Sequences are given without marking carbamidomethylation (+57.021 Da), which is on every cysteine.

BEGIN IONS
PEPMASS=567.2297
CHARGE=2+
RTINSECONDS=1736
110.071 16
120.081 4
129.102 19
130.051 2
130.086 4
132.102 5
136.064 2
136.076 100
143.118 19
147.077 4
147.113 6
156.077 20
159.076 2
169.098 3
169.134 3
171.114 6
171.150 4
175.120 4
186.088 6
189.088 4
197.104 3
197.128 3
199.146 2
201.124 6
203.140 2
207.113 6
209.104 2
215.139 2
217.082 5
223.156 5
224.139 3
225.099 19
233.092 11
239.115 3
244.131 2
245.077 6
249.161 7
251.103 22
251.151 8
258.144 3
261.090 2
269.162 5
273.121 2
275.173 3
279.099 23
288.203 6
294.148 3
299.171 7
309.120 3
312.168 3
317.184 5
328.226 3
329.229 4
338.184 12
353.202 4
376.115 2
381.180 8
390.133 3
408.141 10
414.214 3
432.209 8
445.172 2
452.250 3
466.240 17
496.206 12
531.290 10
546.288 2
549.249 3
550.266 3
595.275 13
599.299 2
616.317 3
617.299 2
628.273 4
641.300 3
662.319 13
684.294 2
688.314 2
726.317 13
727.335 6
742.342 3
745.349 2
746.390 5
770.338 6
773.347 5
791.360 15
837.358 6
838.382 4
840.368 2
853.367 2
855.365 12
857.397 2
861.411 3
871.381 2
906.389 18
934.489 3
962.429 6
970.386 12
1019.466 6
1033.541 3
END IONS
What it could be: {"YDEMVDSM(ox)K": "99%"}
Theoretical neutral mass: 1132.4417 Da
Precursor mass error: +2.8 ppm
Intensity explained: 47%
Bonds covered: 8 of 8
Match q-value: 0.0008
Source protein: 14-3-3 protein epsilon (ywhae1, Q7ZW20)
Position in protein: 20-28
Species: Danio rerio
Order taken from the database: none
What each peak is: y1-H2O at 129.102, y1-NH3 at 130.086, imm(Y) at 136.076, y1 at 147.113, a2 at 251.103, b2-H2O at 261.090, b2 at 279.099, y2 at 294.148, y3-CH4SO at 317.184, internal DEM at 376.115, y3 at 381.180, b3-H2O at 390.133, b3 at 408.141, y4-CH4SO at 432.209, y4 at 496.206, y5 at 595.275, y6-CH4SO at 662.319, y6 at 726.317, y7-CH4SO at 791.360, y7-H2O at 837.358, y7 at 855.365, y8-CH4SO at 906.389, y8 at 970.386

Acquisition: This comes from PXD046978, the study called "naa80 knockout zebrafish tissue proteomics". Origin (species): Danio rerio. Digestion of the proteins employed trypsin. Acquisition: HCD on Orbitrap Exploris 480.